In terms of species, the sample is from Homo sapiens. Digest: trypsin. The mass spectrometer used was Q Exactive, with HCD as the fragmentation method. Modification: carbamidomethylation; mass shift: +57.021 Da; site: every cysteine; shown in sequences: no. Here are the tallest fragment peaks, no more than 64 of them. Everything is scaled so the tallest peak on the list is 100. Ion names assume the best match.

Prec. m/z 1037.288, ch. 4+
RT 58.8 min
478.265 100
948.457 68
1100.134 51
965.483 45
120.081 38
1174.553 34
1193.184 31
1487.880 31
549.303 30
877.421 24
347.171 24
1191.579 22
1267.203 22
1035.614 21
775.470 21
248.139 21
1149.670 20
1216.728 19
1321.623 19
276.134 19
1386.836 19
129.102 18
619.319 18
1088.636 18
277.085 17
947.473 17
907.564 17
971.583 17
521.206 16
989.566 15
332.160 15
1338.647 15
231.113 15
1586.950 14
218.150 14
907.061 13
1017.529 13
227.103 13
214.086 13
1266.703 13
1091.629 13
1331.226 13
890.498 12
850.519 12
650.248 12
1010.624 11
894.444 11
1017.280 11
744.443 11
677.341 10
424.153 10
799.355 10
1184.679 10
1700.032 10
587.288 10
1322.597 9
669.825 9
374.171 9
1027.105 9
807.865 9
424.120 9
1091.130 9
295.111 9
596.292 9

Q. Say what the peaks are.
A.
120.081,immonium F
129.102,y1-H2O
218.150,y2
227.103,internal PE
248.139,a2
276.134,b2
277.085,internal M(+15.99)E
295.111,internal FM(+15.99)
332.160,internal APY
347.171,b3
374.171,internal PEF
424.120,internal M(+15.99)EM(+15.99)
424.153,internal EFM(+15.99)
478.265,y4
521.206,internal PEFM(+15.99)
549.303,y5
587.288,b11-H2O++
596.292,b11++
619.319,internal PIHAEA
650.248,internal PEFM(+15.99)E
669.825,b12++
677.341,b6-NH3
744.443,y14++
775.470,y7
799.355,b14-NH3++
807.865,b14++
850.519,y16++
877.421,b8-NH3
890.498,y8
894.444,b8
907.061,y17++
907.564,y17++ 13C
947.473,b9-H2O
948.457,b9-NH3
965.483,b9
971.583,y18++
989.566,y9
1027.105,y19-NH3++
1035.614,y19++
1088.636,y10
1091.130,y20-H2O++
1091.629,y20-NH3++
1100.134,y20++
1149.670,y21++
1174.553,b11-NH3
1184.679,y22-NH3++
1191.579,b11
1193.184,y22++
1216.728,y11
1266.703,y23++
1267.203,y23++ 13C
1321.623,b12-NH3
1331.226,y24++
1338.647,b12
1386.836,y13
1487.880,y14
1586.950,y15
1700.032,y16

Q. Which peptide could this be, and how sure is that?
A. QFAPIHAEAPEFM(+15.99)EM(+15.99)SVEQEILVTGIKVVDLLAPYAK
Est. probability: 99%

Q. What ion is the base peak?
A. For m/z 478.265, the assignment is y4: the last 4 residues (PYAK), charge 1+.

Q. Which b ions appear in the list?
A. b2, b3, b8, b9, b11, b12 and b14.

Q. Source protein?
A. ATP synthase F(1) complex subunit beta, mitochondrial (ATP5F1B, P06576), residues 162 to 198.

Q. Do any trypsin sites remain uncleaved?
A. Yes; the enzyme missed 1, after K27.